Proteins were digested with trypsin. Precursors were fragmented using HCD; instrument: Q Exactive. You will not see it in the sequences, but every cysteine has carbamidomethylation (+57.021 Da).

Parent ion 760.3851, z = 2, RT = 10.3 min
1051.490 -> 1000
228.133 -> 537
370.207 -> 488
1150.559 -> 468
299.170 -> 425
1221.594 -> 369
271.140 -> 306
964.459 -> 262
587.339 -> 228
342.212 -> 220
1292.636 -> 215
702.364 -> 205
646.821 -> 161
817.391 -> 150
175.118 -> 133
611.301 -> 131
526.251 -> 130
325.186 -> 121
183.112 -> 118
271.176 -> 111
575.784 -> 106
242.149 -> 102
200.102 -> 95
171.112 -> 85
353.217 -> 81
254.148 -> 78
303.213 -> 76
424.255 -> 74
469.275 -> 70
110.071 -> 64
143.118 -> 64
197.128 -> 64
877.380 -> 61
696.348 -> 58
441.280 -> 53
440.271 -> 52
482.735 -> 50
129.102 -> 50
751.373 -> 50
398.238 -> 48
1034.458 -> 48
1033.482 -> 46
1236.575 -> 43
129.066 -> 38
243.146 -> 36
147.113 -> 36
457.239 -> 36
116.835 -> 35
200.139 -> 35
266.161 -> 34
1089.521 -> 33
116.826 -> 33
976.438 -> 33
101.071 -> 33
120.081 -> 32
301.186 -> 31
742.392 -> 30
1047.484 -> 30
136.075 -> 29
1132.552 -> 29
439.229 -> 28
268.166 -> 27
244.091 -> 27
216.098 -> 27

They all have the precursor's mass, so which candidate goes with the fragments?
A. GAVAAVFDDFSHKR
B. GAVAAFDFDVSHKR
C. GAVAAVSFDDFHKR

Answer: C
How many b and y ions does each candidate match? 17 for A, 14 for B and 22 for C.

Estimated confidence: 99%
Explained peaks: 175.118: y1+ | 303.213: y2+ | 440.271: y3+ | 587.339: y4+ | 702.364: y5+ | 817.391: y6+ | 964.459: y7+ | 482.735: y7++ | 1051.490: y8+ | 526.251: y8++ | 1150.559: y9+ | 575.784: y9++ | 1221.594: y10+ | 611.301: y10++ | 1292.636: y11+ | 646.821: y11++ | 696.348: y12++ | 129.066: b2+ | 228.133: b3+ | 299.170: b4+ | 370.207: b5+ | 469.275: b6+ | 1033.482: y8-H2O+ | 1034.458: y8-NH3+ | 1132.552: y9-H2O+ | 101.071: a2+ | 200.139: a3+ | 271.176: a4+ | 342.212: a5+ | 441.280: a6+ | 751.373: parent-H2O++ | 143.118: int(AV-CO) | 171.112: int(AV) | 242.149: int(AVA) | 266.161: int(HK) | 110.071: Imm-H | 120.081: Imm-F